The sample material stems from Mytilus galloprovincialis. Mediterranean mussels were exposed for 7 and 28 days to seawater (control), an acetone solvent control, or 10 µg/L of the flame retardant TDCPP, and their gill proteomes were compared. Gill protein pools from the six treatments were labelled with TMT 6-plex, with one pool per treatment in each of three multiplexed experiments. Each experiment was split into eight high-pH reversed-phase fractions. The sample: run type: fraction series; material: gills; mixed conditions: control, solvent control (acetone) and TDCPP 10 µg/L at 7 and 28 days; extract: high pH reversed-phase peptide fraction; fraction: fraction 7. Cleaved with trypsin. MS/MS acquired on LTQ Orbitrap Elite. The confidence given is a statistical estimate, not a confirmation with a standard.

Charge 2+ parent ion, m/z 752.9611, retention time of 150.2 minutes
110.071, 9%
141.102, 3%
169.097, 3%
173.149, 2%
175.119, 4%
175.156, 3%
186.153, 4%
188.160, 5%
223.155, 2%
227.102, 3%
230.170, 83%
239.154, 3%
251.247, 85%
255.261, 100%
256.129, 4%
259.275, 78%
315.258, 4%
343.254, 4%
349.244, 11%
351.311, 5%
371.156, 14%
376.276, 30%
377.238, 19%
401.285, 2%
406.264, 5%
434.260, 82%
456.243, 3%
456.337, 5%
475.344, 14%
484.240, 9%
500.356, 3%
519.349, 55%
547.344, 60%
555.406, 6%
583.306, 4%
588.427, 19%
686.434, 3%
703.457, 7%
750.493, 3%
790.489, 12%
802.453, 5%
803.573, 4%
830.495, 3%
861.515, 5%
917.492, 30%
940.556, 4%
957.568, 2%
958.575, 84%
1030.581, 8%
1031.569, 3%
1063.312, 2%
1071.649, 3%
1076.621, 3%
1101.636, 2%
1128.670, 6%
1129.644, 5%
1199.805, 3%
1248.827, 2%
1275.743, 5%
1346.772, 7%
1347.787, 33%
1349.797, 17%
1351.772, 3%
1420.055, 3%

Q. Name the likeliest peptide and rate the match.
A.
* [TMT6plex]-FGIPASDLVK[TMT6plex] | 0.99

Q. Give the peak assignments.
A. 141.102 is PA-28 internal, 169.097 is PA internal, 230.170 is cleaved tag, 256.129 is PAS internal, 349.244 is a1, 371.156 is PASD internal, 376.276 is y1, 377.238 is b1, 406.264 is a2, 434.260 is b2, 475.344 is y2, 484.240 is PASDL internal, 519.349 is a3, 547.344 is b3, 583.306 is PASDLV internal, 588.427 is y3, 686.434 is y4-17, 703.457 is y4, 790.489 is y5, 861.515 is y6, 917.492 is b7, 940.556 is y7-18, 958.575 is y7, 1030.581 is b8, 1129.644 is b9